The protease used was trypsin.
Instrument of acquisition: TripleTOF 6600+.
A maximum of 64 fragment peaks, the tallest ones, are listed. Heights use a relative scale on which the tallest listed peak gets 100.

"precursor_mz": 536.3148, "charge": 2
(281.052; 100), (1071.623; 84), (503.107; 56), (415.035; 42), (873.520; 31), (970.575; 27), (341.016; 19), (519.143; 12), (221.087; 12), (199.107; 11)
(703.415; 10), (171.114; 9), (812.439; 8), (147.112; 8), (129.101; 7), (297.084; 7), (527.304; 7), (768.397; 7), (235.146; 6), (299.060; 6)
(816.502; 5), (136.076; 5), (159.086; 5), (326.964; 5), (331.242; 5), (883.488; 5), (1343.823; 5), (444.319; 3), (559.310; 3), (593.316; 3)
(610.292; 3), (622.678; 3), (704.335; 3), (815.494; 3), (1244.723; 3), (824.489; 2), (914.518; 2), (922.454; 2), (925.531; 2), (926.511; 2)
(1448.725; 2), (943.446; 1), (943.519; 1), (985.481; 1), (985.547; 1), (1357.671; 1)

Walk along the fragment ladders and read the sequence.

The precursor at m/z 536.3148 with charge 2+ has a neutral mass of 1070.615 Da.

y ladder (C-terminus first), start = water + proton (19.018):
y1 147.112: +128.094 = K
y? 444.319: +297.207 = a gap of unknown composition
y? 703.415: +259.096 = perhaps C(+57.02) + V, or M + Q (order unknown)
y? 816.502: +113.087 = L/I
y? 873.520: +57.018 = G
y? 970.575: +97.055 = P
From: last y ion; to: whole peptide (MH+); difference: 101.05 = T

b series, read from the N-terminus, starting from a proton (1.007):
b2 199.107: +198.100 = perhaps P + T (order unknown)
b? 812.439: +613.332 = a gap of unknown composition
b? 925.531: +113.092 = L/I
Gap between the last b ion and the whole peptide (MH+, less water): 128.08 = K

b 812.439 plus y 444.319 differs from the neutral mass plus two protons by 184.13 = perhaps A + L/I (order unknown)

From these steps alone: TPGL[259.096 Da][184.13 Da]LK. Mass does not tell L from I, so L stands for either.

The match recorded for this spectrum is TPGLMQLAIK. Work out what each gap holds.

259.096 = MQ (calculated 259.099)
184.13 = LA (calculated 184.121)
Peptide mass: 1070.616 Da (calculated).

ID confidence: 0.99
Peak labels: 147.112: y1 | 444.319: y4 | 703.415: y6 | 816.502: y7 | 873.520: y8 | 970.575: y9 | 199.107: b2 | 812.439: b8 | 925.531: b9 | 129.101: y1-H2O | 610.292: b6-H2O | 171.114: a2 | 527.304: prec-H2O^2 | 1071.623: prec